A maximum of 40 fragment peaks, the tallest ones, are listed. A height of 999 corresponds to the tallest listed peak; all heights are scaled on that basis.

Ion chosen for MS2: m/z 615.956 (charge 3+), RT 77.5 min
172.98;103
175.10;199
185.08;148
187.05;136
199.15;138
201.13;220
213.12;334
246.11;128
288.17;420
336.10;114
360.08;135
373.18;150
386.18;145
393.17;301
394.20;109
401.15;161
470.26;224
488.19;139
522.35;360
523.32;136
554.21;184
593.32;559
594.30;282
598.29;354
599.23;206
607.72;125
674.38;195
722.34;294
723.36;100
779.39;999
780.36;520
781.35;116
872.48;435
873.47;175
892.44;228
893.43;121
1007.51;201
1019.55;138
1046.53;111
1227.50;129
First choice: ACLISMGYDLGEAEFAR (confidence 99%)
Modifications: none | Matched intensity: 63% | Organism: Homo sapiens | Precursor neutral mass: 1844.846 Da
Fragment ions:
172.98;103 none
175.10;199 y1 or b2
185.08;148 none
187.05;136 none
199.15;138 none
201.13;220 b4(2+)
213.12;334 none
246.11;128 y2
288.17;420 b3
336.10;114 none
360.08;135 none
373.18;150 a4
386.18;145 none
393.17;301 y3
394.20;109 y3 13C
401.15;161 b4
470.26;224 b5-H2O
488.19;139 b5
522.35;360 y4
523.32;136 y4 13C
554.21;184 none
593.32;559 y5
594.30;282 y5 13C
598.29;354 none
599.23;206 none
607.72;125 none
674.38;195 none
722.34;294 y6
723.36;100 none
779.39;999 y7
780.36;520 y7 13C
781.35;116 none
872.48;435 none
873.47;175 none
892.44;228 y8
893.43;121 y8 13C
1007.51;201 y9
1019.55;138 none
1046.53;111 none
1227.50;129 y11

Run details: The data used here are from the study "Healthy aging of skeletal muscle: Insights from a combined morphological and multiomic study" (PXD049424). The biological material was derived from Homo sapiens. Cryosections lysed in SDS buffer with sonication, reduced (TCEP), alkylated (IAA), S-Trap trypsin digestion; nano-LC C18 120 min gradient, DIA acquisition on Orbitrap with iRT standards; MaxQuant library-based LFQ. The protein sample was treated with trypsin for digestion. Spectra from Orbitrap Fusion Lumos, fragmentation method HCD. Fragment m/z values are accurate only to about 0.5.